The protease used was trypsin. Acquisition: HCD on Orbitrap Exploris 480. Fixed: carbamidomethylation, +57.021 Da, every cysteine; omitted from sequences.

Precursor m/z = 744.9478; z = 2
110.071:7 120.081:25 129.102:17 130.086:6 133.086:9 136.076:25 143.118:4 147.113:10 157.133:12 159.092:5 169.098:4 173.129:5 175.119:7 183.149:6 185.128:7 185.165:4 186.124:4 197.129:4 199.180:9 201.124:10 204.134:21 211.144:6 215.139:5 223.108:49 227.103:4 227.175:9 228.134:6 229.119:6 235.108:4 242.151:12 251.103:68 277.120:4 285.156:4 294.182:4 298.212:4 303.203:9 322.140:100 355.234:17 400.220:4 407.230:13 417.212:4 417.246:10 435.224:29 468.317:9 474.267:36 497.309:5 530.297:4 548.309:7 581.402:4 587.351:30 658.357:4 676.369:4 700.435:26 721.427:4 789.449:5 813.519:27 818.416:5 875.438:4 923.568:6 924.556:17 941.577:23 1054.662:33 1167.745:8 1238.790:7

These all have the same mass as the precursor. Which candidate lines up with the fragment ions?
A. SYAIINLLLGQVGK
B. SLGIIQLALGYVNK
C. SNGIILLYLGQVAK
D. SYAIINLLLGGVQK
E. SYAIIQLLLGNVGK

E fits best. Matches among the b and y ions: 11 for A, 2 for B, 1 for C, 9 for D and 18 for E.

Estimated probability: 0.90
Explained peaks:
mz,ion
147.113,y(1)
204.134,y(2)
303.203,y(3)
417.246,y(4)
474.267,y(5)
587.351,y(6)
700.435,y(7)
813.519,y(8)
941.577,y(9)
1054.662,y(10)
1167.745,y(11)
1238.790,y(12)
251.103,b(2)
322.140,b(3)
435.224,b(4)
548.309,b(5)
676.369,b(6)
789.449,b(7)
129.102,y(1)-H2O
130.086,y(1)-NH3
186.124,y(2)-H2O
400.220,y(4)-NH3
924.556,y(9)-NH3
417.212,b(4)-H2O
530.297,b(5)-H2O
658.357,b(6)-H2O
223.108,a(2)
407.230,a(4)
157.133,int(AI-CO)
185.128,int(AI)
199.180,int(II-CO)
227.175,int(II)
235.108,int(YA)
242.151,int(IQ)
285.156,int(LGN)
298.212,int(AII)
355.234,int(IIQ)
468.317,int(IIQL)
136.076,Y immonium